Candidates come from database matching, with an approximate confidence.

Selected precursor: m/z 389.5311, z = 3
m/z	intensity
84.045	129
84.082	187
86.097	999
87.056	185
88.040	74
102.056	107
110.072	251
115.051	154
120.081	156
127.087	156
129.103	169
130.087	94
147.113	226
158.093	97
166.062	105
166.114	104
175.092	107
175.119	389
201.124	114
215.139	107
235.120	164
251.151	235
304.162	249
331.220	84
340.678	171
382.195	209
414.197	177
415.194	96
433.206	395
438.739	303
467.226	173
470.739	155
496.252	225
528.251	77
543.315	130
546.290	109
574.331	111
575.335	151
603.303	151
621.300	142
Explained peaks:
175.12  y1 +R
304.16  y2 +E
433.21  y3 +E
546.29  y4 +L
251.15  b2 +LH
467.23  b4 +SE
621.30  b6 +PG
158.09  y1-NH3
415.19  y3-H2O
84.05  imm(E-H2O)
86.10  imm(L/I)
102.06  imm(E)
110.07  imm(H)
Match: LHSEPGLEER, 0.99
Molecular formula: C49H79N15O18 | Matched intensity: 45% | Bonds covered: 6 of 9 | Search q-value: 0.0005 | Source protein: Mitochondrial assembly of ribosomal large subunit protein 1 (MALSU1, Q96EH3) | Location: 61-70 | Protein's organism: Homo sapiens | Residues the ladder does not order: L1-H2, S3-E4, P5-G6

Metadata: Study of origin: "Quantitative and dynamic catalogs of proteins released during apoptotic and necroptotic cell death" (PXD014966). The sample was prepared from Homo sapiens. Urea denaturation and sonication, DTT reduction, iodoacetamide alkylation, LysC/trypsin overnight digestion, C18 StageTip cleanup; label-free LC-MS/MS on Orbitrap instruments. Sample conditions: treatment: vehicle (DMSO); time: 7 h; method: label-free. Peptides were produced with trypsin as the protease. Fragmentation type: HCD.